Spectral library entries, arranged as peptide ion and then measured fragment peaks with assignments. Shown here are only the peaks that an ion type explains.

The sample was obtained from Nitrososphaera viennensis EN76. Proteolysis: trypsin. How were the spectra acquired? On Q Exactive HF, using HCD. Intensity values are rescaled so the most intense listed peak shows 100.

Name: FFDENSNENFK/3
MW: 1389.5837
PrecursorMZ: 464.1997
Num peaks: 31
120.08 100 F immonium
129.10 7 y1-H2O
130.09 5 y1-NH3
147.11 10 y1
202.08 2 internal NS
217.08 4 internal DE-CO
226.08 3 internal EN-H2O
227.07 1 internal DE-H2O
235.11 6 internal FD-CO
244.09 5 internal EN
245.08 6 internal DE
263.10 9 internal FD
267.15 17 a2
294.18 7 y2
295.14 6 b2
341.11 1 internal DEN-H2O
359.12 2 internal DEN
391.20 1 y3-NH3
392.15 2 internal FDE
408.22 4 y3
410.17 9 b3
511.22 1 a4
519.25 5 y4-H2O
537.27 8 y4
539.21 3 b4
634.28 3 y5-NH3
651.31 7 y5
653.25 1 b5
721.31 2 y6-NH3
738.34 3 y6
834.37 1 y7-H2O
Chance of being right: 99%

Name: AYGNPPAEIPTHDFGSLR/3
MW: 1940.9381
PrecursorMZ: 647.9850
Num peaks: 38
136.08 52 Y immonium
141.10 4 internal PA-CO
169.10 7 internal PA
172.07 4 internal GN
175.12 6 y1
207.11 65 a2
221.09 5 internal YG
235.11 29 b2
266.15 3 internal PPA
292.13 11 b3
298.14 23 internal PAE
335.13 6 internal YGN
378.18 4 a4
395.19 18 internal PPAE
406.17 9 b4
411.22 7 internal PAEI
416.21 5 y7++
432.26 4 y4
486.20 4 b5-NH3
508.27 12 internal PPAEI
515.26 14 y9++
571.80 6 y10++
579.32 18 y5
671.84 6 y12++
694.35 11 y6
720.37 27 y13++
759.89 5 y14-H2O++
768.89 90 y14++
769.39 100 y14++ isotope
831.41 4 y7
854.42 6 y16++
932.46 4 y8
1029.51 66 y9
1142.59 7 y10
1271.63 4 y11
1342.67 4 y12
1439.72 7 y13
1440.72 8 y13 isotope
Chance of being right: 99%